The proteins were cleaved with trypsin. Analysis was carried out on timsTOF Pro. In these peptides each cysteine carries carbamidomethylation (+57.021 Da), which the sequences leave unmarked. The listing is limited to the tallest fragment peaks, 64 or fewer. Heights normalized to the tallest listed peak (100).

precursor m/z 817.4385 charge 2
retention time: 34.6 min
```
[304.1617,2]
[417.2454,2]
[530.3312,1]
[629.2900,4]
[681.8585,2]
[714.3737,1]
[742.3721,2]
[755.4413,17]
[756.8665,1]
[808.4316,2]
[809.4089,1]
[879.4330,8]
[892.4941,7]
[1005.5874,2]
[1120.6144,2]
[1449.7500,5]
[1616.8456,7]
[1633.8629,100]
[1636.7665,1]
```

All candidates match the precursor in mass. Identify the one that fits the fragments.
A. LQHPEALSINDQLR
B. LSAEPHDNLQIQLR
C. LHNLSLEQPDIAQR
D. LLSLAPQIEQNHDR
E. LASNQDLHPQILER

Option E, LASNQDLHPQILER. The b and y ion matches total 0 for A, 1 for B, 0 for C, 0 for D and 12 for E.

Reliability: 99%
Marked peaks:
- 304.1617: y2
- 417.2454: y3
- 530.3312: y4
- 629.2900: b6
- 681.8585: y11^2+
- 714.3737: a7
- 742.3721: b7
- 755.4413: y6
- 808.4316: precursor-H2O^2+
- 879.4330: b8
- 892.4941: y7
- 1005.5874: y8
- 1120.6144: y9
- 1449.7500: y12
- 1633.8629: precursor